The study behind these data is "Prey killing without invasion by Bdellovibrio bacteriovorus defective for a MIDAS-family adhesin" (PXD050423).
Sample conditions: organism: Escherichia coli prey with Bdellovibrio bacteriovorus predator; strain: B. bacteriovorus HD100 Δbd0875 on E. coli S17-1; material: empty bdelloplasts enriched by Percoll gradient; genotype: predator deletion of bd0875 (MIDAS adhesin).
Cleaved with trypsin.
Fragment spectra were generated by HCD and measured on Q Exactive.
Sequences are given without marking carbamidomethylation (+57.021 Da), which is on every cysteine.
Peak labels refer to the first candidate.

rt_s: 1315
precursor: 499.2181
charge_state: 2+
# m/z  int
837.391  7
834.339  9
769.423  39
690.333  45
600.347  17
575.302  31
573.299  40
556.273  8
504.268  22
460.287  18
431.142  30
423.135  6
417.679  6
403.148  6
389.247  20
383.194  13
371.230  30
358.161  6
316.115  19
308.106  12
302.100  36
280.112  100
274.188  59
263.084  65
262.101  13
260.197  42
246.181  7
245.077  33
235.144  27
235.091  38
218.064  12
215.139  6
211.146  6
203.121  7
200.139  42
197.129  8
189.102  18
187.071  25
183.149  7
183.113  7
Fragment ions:
m/z 260.20: y2 +LK
m/z 389.25: y3 +E
m/z 504.27: y4 +D
m/z 575.30: y5 +A
m/z 690.33: y6 +D
m/z 837.39: y7 +F
m/z 308.11: b2 +CF
m/z 423.14: b3 +D
m/z 371.23: y3-H2O
m/z 280.11: a2
m/z 302.10: int. DAD
m/z 316.12: int. ADE
m/z 358.16: int. DEL
m/z 431.14: int. DADE
Likeliest peptide: CFDADELK (99%)
Modifications: only the fixed ones | Mass error: -0.6 ppm | Matched intensity: 43% | Measured neutral mass: 996.422 Da | Order taken from the database: L7-K8